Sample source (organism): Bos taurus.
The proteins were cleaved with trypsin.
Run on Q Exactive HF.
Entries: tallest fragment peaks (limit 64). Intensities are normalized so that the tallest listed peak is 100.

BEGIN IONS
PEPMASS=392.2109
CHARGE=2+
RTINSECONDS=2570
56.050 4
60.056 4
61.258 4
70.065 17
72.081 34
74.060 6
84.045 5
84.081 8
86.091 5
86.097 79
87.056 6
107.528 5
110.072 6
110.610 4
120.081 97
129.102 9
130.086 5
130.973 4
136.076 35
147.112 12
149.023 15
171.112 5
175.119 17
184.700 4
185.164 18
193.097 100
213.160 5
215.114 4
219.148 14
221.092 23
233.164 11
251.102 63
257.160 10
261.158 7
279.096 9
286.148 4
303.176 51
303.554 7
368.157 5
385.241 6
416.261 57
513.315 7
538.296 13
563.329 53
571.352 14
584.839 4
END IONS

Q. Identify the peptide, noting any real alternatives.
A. GYFLAGR, highly likely

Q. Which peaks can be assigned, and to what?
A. [(175.119, "y1 +R"), (303.176, "y3 +AG"), (416.261, "y4 +L"), (563.329, "y5 +F"), (221.092, "b2 +GY"), (368.157, "b3 +F"), (215.114, "y2-NH3"), (286.148, "y3-NH3"), (193.097, "a2"), (233.164, "internal FL-CO"), (261.158, "internal FL"), (86.097, "Imm-L/I"), (120.081, "Imm-F"), (136.076, "Imm-Y")]

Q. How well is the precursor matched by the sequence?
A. The calculated m/z is 392.2110, so the error is -0.4 ppm.

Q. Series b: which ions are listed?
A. b2 and b3.

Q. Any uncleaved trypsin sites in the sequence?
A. No.